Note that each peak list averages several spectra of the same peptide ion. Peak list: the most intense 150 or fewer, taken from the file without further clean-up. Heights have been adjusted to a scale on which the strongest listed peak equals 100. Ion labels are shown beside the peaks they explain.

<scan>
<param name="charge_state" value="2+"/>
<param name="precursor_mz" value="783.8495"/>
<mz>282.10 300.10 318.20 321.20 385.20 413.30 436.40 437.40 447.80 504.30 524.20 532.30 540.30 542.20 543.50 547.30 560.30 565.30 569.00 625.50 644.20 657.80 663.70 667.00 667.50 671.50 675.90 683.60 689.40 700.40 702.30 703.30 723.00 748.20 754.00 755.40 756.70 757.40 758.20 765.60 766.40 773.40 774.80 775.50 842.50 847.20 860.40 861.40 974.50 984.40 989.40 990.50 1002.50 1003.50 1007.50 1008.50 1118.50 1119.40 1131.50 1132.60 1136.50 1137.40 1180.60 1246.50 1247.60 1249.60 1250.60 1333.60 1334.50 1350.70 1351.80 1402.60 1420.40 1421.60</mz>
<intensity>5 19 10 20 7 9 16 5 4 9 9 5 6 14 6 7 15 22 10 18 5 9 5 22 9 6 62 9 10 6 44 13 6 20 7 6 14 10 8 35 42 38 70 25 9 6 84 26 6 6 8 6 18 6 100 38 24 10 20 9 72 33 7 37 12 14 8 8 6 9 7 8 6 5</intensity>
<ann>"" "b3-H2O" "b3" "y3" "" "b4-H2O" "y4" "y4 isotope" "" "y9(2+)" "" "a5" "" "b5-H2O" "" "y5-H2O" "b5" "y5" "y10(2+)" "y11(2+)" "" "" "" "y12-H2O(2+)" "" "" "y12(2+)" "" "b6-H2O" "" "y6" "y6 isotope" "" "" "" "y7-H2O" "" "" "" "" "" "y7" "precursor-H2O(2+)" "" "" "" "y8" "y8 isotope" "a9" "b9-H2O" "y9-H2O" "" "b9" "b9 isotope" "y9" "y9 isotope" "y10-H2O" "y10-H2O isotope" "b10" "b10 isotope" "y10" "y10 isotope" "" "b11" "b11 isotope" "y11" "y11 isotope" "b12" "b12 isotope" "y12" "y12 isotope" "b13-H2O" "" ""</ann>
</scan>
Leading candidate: SETIEFSAHEDSSK (confidence 99%)
Modified residues: none | Chemical formula: C65H99N17O28 | Protein match: Eukaryotic translation initiation factor 4E-1 (tif451, P78954) | Species: Schizosaccharomyces pombe

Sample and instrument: The sample material stems from Schizosaccharomyces pombe. Fragment ions were generated by CID. Low-resolution MS/MS; allow 0.5 m/z on fragment masses.